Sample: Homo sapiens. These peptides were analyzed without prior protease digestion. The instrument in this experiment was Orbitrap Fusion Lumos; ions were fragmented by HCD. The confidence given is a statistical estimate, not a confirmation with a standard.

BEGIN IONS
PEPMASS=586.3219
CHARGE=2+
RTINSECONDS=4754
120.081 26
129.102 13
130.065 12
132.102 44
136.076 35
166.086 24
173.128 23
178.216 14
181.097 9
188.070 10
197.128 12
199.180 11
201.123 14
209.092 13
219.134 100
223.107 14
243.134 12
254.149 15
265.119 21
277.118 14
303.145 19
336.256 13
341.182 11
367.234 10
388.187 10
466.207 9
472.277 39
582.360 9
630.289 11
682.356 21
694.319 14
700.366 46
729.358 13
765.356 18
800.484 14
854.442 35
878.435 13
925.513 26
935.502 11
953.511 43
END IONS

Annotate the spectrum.
y(1) +L = 132.102, y(2) +S = 219.134, y(5) +PGV = 472.277, y(8) +SKL = 800.484, b(2) +(pyro)-QP = 209.092, b(6) = 700.366, b(8) +PG = 854.442, b(9) +V = 953.511, y(2)-H2O = 201.123, b(6)-H2O = 682.356, b(9)-H2O = 935.502, a(2) = 181.097, a(9) = 925.513, internal PGV = 254.149, internal PGVS = 341.182, internal LPGV = 367.234, imm. Y = 136.076

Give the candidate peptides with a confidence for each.
(pyro)-QPYSKLPGVSL
Reliability: 99%
Looks chimeric with: EYLADLYHF (2+, m/z 585.78): y(1) = 166.086, y(2) = 303.145, y(3) = 466.207, y(5) = 694.319, y(6) = 765.356, y(7) = 878.435